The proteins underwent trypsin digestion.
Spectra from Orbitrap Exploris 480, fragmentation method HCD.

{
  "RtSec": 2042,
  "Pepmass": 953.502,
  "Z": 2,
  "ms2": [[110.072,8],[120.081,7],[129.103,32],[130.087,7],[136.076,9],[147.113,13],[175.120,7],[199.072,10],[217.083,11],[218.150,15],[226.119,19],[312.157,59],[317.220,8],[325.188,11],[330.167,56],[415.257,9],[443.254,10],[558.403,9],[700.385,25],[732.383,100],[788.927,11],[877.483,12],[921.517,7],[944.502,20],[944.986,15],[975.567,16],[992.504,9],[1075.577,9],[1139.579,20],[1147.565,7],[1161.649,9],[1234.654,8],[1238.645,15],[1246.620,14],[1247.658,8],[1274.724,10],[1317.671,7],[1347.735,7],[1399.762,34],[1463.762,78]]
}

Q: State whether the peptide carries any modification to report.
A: Yes (oxidation on M10).

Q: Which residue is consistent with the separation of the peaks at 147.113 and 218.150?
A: The peaks are 71.037 apart, matching alanine (A) with residue mass 71.037.

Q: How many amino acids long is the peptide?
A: Residue count: 17.

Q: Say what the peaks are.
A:
  147.11 y1
  218.15 y2
  317.22 y3
  558.40 y5
  877.48 y8
  992.50 y9
  1139.58 y10
  1238.65 y11
  1463.76 y13
  732.38 y13 2+
  788.93 y14 2+
  217.08 b2
  330.17 b3
  443.25 b4
  129.10 y1-H2O
  130.09 y1-NH3
  1075.58 y10-CH4SO
  1399.76 y13-CH4SO
  700.39 y13-CH4SO 2+
  199.07 b2-H2O
  312.16 b3-H2O
  415.26 a4
  944.50 precursor-H2O 2+
  944.99 precursor-NH3 2+
  226.12 int(PQ)
  325.19 int(PQV)
  120.08 F immonium

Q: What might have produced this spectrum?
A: ESLLPQVFDM[+15.9949]GDKLVAK
Certainty: 0.99